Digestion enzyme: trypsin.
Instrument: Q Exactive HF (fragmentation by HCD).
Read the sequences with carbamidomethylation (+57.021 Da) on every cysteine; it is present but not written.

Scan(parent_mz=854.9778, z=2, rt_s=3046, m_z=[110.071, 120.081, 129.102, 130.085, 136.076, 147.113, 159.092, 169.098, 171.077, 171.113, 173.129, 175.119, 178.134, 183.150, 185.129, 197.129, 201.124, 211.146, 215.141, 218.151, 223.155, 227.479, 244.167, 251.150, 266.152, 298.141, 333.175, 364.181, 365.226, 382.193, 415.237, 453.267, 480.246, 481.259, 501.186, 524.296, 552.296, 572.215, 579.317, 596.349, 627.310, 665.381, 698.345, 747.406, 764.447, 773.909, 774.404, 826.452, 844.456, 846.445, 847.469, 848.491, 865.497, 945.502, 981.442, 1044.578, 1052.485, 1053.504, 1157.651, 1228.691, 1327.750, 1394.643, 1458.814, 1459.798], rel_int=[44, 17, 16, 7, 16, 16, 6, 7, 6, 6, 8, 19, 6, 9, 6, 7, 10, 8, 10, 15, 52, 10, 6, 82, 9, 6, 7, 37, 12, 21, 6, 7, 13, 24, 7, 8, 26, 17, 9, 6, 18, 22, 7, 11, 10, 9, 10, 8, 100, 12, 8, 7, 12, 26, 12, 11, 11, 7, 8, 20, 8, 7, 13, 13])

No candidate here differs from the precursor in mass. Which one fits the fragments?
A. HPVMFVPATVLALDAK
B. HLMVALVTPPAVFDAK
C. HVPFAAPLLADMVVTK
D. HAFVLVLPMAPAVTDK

B, peptide HLMVALVTPPAVFDAK. Tally of matched b and y ions: 3 for A, 20 for B, 5 for C and 1 for D.

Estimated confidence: firm
Fragment matches: imm H at 110.071, imm F at 120.081, y1-H2O at 129.102, y1-NH3 at 130.085, y1 at 147.113, internal-PA at 169.098, internal-VA at 171.113, internal-AL at 185.129, y2-NH3 at 201.124, y2 at 218.151, a2 at 223.155, b2 at 251.150, internal-PPA at 266.152, y3 at 333.175, b3-H2O at 364.181, b3 at 382.193, internal-LMVA at 415.237, a4 at 453.267, y4 at 480.246, b4 at 481.259, b5 at 552.296, y5 at 579.317, internal-PPAVFD at 627.310, b6 at 665.381, y7 at 747.406, b7 at 764.447, y8-H2O at 826.452, y8 at 844.456, b8 at 865.497, y9 at 945.502, y10 at 1044.578, y11 at 1157.651, y12 at 1228.691, y13 at 1327.750, y14 at 1458.814